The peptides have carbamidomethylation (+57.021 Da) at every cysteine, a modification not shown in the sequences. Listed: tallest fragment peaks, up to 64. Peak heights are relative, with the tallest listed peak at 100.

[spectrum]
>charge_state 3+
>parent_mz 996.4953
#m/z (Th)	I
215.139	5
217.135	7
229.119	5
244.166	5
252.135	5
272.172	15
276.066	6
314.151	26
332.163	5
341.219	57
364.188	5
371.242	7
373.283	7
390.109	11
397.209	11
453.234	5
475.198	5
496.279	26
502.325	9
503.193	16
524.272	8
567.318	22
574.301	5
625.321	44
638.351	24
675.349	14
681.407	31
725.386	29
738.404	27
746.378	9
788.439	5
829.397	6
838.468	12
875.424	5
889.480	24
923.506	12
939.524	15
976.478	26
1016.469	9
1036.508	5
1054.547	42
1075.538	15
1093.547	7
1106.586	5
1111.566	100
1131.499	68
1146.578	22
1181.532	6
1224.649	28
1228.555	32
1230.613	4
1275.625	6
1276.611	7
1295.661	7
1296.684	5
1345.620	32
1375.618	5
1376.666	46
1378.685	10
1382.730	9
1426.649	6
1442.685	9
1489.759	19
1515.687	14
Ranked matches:
1) TVYLGELNSDHDVVDYIMNQPNVVPR | 90%
Mods: none
Calculated monoisotopic mass: 2986.4495 Da
Mass error: +4.9 ppm
Share of listed intensity explained: 14%
Bond coverage: 7 of 25
Taxon: Danio rerio
Neutral mass: 2986.464 Da
Residues the ladder does not order: T1-Y3, L4-D15, Y16-I17, N19-Q20, P21-V23, P25-R26
Interpreted peaks:
y2: 272.172
y3: 371.242
y6: 681.407
y8: 923.506
y9: 1054.547
b3: 364.188
b15²⁺: 829.397
y5-NH3: 567.318
b13-NH3: 1426.649

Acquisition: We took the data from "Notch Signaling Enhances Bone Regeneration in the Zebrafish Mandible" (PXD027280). The biological material was derived from Danio rerio. The study asks how Notch signaling affects bone regeneration after mandibular injury in zebrafish, using pharmacological Notch inhibition and conditional transgenic Notch stimulation. Proteomics of the regenerating mandible tissue was used to examine how Notch shapes the metabolic landscape of the callus. Homogenized mandible tissue protein (200 µg) digested by FASP with LysC and trypsin, C18 desalted; nanoUPLC 180 min reversed-phase gradient on Q Exactive HF, positive ESI, Top15 data-dependent HCD. Sample details: material: regenerating mandible tissue. Protein digestion was performed with trypsin. Run on Q Exactive HF. The software merged each recognised isotope cluster into one peak at charge 1.